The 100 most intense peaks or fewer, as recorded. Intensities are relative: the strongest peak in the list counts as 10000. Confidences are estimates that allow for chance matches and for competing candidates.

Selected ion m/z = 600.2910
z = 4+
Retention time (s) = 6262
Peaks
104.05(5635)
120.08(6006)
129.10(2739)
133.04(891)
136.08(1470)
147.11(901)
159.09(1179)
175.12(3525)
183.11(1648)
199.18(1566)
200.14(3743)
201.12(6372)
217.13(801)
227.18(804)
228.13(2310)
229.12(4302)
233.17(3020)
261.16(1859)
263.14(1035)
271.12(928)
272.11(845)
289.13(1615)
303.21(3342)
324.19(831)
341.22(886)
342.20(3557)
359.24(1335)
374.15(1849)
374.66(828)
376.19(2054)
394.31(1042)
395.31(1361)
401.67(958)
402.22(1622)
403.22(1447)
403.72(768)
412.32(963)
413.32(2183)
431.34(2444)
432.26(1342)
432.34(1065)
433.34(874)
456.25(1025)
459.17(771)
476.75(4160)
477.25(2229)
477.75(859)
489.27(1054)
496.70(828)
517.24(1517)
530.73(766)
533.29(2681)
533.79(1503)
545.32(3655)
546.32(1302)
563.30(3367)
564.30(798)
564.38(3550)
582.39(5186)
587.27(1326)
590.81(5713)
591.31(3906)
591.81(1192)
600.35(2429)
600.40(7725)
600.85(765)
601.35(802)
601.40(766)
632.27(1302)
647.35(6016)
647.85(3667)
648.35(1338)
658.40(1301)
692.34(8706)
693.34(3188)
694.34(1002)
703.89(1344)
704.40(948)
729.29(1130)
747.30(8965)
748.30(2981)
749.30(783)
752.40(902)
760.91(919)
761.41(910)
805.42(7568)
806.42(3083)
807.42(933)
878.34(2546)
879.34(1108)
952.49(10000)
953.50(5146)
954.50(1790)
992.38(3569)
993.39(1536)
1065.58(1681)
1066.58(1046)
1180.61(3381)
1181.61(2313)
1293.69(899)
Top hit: C[Carbamidomethyl]KLDDDMNLLDIFIEMEKR [near certain, 99%]
Mods: carbamidomethylation on C1; Calculated monoisotopic mass: 2397.1378 Da; Bond coverage: 17 of 18; Protein match: Caspase-8 (CASP8, Q14790); Organism: Homo sapiens; Order taken from the database: C1-K2
Annotated peaks: 104.05 (immonium M); 120.08 (immonium F); 133.04 (a1); 175.12 (y1); 199.18 (internal LL-28); 200.14 (internal NL-28); 201.12 (internal LD-28); 227.18 (internal LL); 228.13 (internal NL); 229.12 (internal LD); 233.17 (internal IF-28); 261.16 (internal IF); 271.12 (b2-18); 272.11 (b2-17); 289.13 (b2); 303.21 (y2); 341.22 (internal NLL); 342.20 (internal LLD); 374.15 (b6^2+); 374.66 (b6^2+ isotope); 376.19 (internal DIF); 402.22 (b3); 432.26 (y3); 456.25 (internal NLLD); 459.17 (internal LDDD); 476.75 (y7^2+); 477.25 (y7^2+ isotope); 477.75 (y7^2+ 2nd isotope); 489.27 (internal LDIF); 496.70 (b8^2+); 517.24 (b4); 533.29 (y8^2+); 533.79 (y8^2+ isotope); 563.30 (y4); 564.30 (y4 isotope); 590.81 (y9^2+); 591.31 (y9^2+ isotope); 591.81 (y9^2+ 2nd isotope); 632.27 (b5); 647.35 (y10^2+); 647.85 (y10^2+ isotope); 648.35 (y10^2+ 2nd isotope); 692.34 (y5); 693.34 (y5 isotope); 694.34 (y5 2nd isotope); 703.89 (y11^2+); 704.40 (y11^2+ isotope); 729.29 (b6-18); 747.30 (b6); 748.30 (b6 isotope); 749.30 (b6 2nd isotope); 752.40 (y12-17^2+); 760.91 (y12^2+); 761.41 (y12^2+ isotope); 805.42 (y6); 806.42 (y6 isotope); 807.42 (y6 2nd isotope); 878.34 (b7); 879.34 (b7 isotope); 952.49 (y7); 953.50 (y7 isotope); 954.50 (y7 2nd isotope); 992.38 (b8); 993.39 (b8 isotope); 1065.58 (y8); 1066.58 (y8 isotope); 1180.61 (y9); 1181.61 (y9 isotope); 1293.69 (y10)

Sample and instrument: The material is from Homo sapiens. Recorded for this sample: material: bladder tissue; method: LC-MS/MS, Q Exactive HF. Proteolysis: trypsin. How were the ions fragmented? By HCD.